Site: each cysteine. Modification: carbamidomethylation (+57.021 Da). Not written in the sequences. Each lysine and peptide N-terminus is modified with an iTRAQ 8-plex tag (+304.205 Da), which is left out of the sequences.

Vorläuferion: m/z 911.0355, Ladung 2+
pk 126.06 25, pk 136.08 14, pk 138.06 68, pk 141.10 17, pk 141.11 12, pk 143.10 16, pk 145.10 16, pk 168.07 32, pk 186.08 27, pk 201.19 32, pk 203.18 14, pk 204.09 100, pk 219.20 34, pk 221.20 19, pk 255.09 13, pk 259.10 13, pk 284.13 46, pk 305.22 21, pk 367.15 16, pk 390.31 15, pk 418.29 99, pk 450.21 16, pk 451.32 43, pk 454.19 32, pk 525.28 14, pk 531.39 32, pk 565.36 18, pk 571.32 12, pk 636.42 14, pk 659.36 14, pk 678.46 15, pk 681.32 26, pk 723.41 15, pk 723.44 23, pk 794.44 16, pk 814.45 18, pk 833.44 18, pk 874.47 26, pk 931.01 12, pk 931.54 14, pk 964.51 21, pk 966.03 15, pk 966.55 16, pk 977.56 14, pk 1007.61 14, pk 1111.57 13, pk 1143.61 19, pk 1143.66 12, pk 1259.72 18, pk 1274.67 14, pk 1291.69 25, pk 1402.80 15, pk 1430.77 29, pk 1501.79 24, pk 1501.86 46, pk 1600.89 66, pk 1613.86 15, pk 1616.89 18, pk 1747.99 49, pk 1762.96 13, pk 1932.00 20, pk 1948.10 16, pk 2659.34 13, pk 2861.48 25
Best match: LLFSLESFEK
How sure: 98%
Chemical formula: C72[13C]14H137N17[15N]2O23
Theoretical neutral mass: 1820.0545 Da
Cleavages seen: 5 of 9
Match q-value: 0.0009
Measured neutral mass: 1820.056 Da
Annotation: y1 at 451.32 | y4 at 814.45 | y7 at 1143.61 | b1 at 418.29 | b2 at 531.39 | b3 at 678.46 | b6 at 1007.61 | a1 at 390.31

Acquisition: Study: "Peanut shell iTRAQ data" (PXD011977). The biological material was derived from Arachis hypogaea. Experimental condition: run type: fraction series; material: shell; extract: high-pH reversed-phase peptide fraction; itraq channels: mixed treatment conditions. The protease used was trypsin. Measurements were performed with TripleTOF 5600 as the instrument.